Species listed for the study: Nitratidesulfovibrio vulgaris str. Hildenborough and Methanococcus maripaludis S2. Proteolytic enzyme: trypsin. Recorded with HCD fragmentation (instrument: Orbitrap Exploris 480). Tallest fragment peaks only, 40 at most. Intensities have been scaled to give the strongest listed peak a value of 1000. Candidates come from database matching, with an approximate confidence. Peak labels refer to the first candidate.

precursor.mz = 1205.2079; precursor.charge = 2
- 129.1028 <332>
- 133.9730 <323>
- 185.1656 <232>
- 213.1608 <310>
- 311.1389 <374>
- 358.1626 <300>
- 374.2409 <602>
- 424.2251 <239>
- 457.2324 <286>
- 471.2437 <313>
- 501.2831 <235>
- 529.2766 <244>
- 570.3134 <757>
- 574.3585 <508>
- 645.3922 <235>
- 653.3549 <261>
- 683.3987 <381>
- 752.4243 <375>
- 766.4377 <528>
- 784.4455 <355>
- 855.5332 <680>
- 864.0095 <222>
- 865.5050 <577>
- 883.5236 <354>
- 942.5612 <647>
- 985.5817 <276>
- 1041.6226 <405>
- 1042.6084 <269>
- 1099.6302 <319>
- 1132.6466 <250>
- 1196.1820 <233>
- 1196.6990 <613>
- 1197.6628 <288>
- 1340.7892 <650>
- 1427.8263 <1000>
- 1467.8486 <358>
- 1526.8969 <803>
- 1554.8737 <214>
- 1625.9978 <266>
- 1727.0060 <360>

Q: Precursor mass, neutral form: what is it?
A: Multiplying (m/z − 1.00728) by 2 gives a neutral mass of 2408.401 Da.

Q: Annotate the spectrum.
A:
* 1427.8263 = y14
* 1526.8969 = y15
* 570.3134 = b5
* 855.5332 = y8
* 1340.7892 = y13
* 942.5612 = y9
* 1196.6990 = precursor-17^2
* 374.2409 = y3
* 865.5050 = b8-18
* 766.4377 = b7-18
* 574.3585 = y5
* 1041.6226 = y10
* 683.3987 = b6
* 1727.0060 = y17
* 1467.8486 = b14
* 784.4455 = b7
* 883.5236 = b8
* 129.1028 = y1-18
* 471.2437 = internal ILDE
* 213.1608 = b2
* 358.1626 = internal LDE
* 645.3922 = y6
* 1196.1820 = precursor-18^2
* 185.1656 = a2
* 864.0095 = y17^2
* 1554.8737 = b15

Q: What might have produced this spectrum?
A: VILDEITVVSGNKVSPLASINLK (99%)

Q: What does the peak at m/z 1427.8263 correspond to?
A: m/z 1427.8263 represents y14, namely the last 14 residues (SGNKVSPLASINLK), charge 1+.

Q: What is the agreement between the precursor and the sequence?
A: m/z calculated: 1205.2018. Resulting error: +5.1 ppm.

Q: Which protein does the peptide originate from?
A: Putative (R)-citramalate synthase CimA (cimA, Q6LYH3, Methanococcus maripaludis), residues 376 to 398.